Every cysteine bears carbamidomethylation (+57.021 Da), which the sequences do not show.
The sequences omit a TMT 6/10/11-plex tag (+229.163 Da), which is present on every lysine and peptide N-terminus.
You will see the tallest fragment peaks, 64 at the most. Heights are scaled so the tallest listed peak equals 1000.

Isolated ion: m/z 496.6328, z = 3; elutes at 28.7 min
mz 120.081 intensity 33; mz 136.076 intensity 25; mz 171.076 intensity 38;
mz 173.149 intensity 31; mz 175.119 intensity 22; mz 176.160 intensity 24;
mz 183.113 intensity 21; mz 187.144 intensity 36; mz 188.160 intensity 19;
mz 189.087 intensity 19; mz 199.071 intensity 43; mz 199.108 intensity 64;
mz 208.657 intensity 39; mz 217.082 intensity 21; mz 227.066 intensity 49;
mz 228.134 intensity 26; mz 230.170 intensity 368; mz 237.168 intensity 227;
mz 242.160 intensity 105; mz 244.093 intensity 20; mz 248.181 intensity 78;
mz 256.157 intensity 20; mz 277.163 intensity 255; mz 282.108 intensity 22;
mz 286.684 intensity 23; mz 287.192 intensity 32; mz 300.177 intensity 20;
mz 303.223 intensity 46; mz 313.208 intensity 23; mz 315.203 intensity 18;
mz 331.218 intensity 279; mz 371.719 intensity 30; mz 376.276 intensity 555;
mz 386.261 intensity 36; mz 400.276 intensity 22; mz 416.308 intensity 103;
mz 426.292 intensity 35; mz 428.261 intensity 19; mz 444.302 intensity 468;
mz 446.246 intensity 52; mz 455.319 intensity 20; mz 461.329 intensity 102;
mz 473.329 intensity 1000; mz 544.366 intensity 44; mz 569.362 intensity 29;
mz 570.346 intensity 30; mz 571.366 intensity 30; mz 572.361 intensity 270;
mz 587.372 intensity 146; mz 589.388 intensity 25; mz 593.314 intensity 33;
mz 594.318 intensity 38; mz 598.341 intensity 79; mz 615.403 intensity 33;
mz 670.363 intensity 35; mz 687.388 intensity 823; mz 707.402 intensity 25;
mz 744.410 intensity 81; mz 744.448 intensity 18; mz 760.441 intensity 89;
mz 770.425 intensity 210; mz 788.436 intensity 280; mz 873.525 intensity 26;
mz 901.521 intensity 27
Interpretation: TIQDTLNPK [moderate]; else TLQDTLNPK [very weak]
I/L variants: identical fragment masses.
Precursor neutral mass: 1486.877 Da
Peak identities under the best match: 189.087 (int(DT-CO)), 199.071 (int(DT-H2O)), 217.082 (int(DT)), 228.134 (int(LN)), 230.170 (whole tag), 237.168 (y2^2), 244.093 (int(QD)), 303.223 (a1), 331.218 (b1), 376.276 (y1), 416.308 (a2), 426.292 (b2-H2O), 444.302 (b2), 455.319 (y2-H2O), 473.329 (y2), 544.366 (a3), 569.362 (y3-H2O), 570.346 (y3-NH3), 572.361 (b3), 587.372 (y3), 670.363 (b4-NH3), 687.388 (b4), 744.448 (parent^2), 760.441 (a5), 770.425 (b5-H2O), 788.436 (b5), 873.525 (a6), 901.521 (b6)

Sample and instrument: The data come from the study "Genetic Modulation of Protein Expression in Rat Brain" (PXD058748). The origin of the sample is Rattus norvegicus. Sample conditions: material: whole brain. Protein cleavage by trypsin. MS instrument: Orbitrap Fusion | fragmentation: HCD.